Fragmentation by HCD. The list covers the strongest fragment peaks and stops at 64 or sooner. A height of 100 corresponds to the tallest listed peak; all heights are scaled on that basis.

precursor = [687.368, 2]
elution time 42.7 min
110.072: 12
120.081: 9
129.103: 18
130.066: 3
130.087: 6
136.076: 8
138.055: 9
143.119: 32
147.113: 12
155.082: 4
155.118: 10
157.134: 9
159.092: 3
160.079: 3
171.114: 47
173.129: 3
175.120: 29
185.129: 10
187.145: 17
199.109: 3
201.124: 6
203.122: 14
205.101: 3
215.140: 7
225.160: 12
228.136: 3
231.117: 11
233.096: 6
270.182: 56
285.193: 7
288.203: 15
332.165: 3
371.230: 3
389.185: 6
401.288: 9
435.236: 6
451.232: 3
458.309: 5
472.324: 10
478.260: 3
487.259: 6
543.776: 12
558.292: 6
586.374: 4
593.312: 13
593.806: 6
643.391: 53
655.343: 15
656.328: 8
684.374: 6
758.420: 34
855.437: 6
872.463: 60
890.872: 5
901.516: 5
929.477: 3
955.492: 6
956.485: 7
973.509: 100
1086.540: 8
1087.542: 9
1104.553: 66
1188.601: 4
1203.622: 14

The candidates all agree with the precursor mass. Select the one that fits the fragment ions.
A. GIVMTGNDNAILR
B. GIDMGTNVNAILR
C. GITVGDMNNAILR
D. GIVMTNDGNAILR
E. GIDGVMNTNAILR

GIVMTNDGNAILR (D). The b and y ions that match come to 13 for A, 8 for B, 9 for C, 15 for D and 8 for E.

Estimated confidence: 0.99
Ion assignments:
a2	143.119
int. AI-CO	157.134
b2	171.114
y1	175.120
int. AI	185.129
int. VM-CO	203.122
int. MT-CO	205.101
int. VM	231.117
int. MT	233.096
b3	270.182
y2	288.203
int. VMT	332.165
y3	401.288
y4	472.324
y9(2+)	487.259
y10-H2O(2+)	543.776
y5	586.374
y11-H2O(2+)	593.312
y11-NH3(2+)	593.806
y6	643.391
y7	758.420
y8-NH3	855.437
y8	872.463
y9-H2O	955.492
y9-NH3	956.485
y9	973.509
b11	1086.540
b11+i	1087.542
y10	1104.553
y11	1203.622